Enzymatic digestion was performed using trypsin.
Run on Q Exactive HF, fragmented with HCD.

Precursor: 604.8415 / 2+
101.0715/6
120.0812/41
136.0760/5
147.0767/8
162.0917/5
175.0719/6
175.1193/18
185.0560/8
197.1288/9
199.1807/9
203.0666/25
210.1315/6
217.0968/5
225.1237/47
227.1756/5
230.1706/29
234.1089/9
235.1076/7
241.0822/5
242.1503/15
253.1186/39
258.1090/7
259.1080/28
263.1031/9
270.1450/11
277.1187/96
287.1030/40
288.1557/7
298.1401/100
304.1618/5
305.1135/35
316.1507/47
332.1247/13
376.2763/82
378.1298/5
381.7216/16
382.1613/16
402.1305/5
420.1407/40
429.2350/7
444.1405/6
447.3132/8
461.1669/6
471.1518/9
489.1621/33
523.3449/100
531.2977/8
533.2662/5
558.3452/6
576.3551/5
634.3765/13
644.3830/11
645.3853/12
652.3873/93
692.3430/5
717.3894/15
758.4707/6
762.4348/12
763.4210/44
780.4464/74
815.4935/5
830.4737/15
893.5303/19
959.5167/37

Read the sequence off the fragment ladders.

Neutral precursor mass: 1207.668 Da, from m/z 604.8415 at charge 2+.

y series (read from the C-terminus; start 19.018, water plus a proton):
y1 376.2763: +357.2585 = K(+229.16)
y2 523.3449: +147.0686 = F
y3 652.3873: +129.0424 = E
y4 780.4464: +128.0591 = Q
y5 893.5303: +113.0839 = L/I
The last y ion falls 315.15 short of MH+, which corresponds to a gap that this step does not resolve

Series: b; read from: N-terminus; start: a proton (1.007):
b2 203.0666: +202.0593 = a gap that could be A + M, or D + S
b3 316.1507: +113.0841 = L/I
b4 429.2350: +113.0843 = L/I

What the steps support is (202.0593 Da)LLQEFK(+229.16); they leave the rest open. I and L are not distinguished.

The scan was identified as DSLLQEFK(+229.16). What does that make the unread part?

202.0593: DS, 202.059 by calculation
Total: 1207.665 Da calculated, 1207.668 Da from the precursor.

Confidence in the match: very high
Explained peaks: {"y1": 376.2763, "y2": 523.3449, "y3": 652.3873, "y4": 780.4464, "y5": 893.5303, "b2": 203.0666, "b3": 316.1507, "b4": 429.2350, "y3-H2O": 634.3765, "y4-H2O": 762.4348, "y4-NH3": 763.4210, "y4-H2O++": 381.7216, "b2-H2O": 185.0560, "b3-H2O": 298.1401, "a2": 175.0719, "a3": 288.1557, "internal LL-CO": 199.1807, "internal LL": 227.1756, "internal LQ": 242.1503, "internal QE": 258.1090, "internal EF-H2O": 259.1080, "internal EF": 277.1187, "imm Q": 101.0715, "imm F": 120.0812, "intact tag": 230.1706}